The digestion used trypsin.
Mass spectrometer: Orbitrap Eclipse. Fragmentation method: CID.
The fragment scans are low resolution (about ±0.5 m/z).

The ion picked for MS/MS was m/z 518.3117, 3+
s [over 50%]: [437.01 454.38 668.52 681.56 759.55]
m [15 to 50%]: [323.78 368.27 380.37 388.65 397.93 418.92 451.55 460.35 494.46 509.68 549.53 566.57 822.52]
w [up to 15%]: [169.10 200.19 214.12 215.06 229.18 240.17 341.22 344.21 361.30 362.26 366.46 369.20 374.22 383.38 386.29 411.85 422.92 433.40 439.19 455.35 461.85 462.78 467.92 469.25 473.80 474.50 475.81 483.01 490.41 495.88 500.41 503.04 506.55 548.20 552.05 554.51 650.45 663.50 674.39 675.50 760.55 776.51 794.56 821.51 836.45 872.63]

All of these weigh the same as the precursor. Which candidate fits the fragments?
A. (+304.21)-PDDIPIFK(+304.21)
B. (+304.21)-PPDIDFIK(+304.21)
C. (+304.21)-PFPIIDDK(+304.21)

(+304.21)-PFPIIDDK(+304.21), choice C.

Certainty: 99%
Annotation: b4^2 at 380.37, y4^2 at 397.93, b5^2 at 437.01, y1 at 451.55, y5^2 at 454.38, y6^2 at 503.04, b2 at 549.53, b7^2 at 552.05, y2 at 566.57, y3-H2O at 663.50, y3 at 681.56, b4 at 759.55, b4 iso1 at 760.55, y4 at 794.56, b5 at 872.63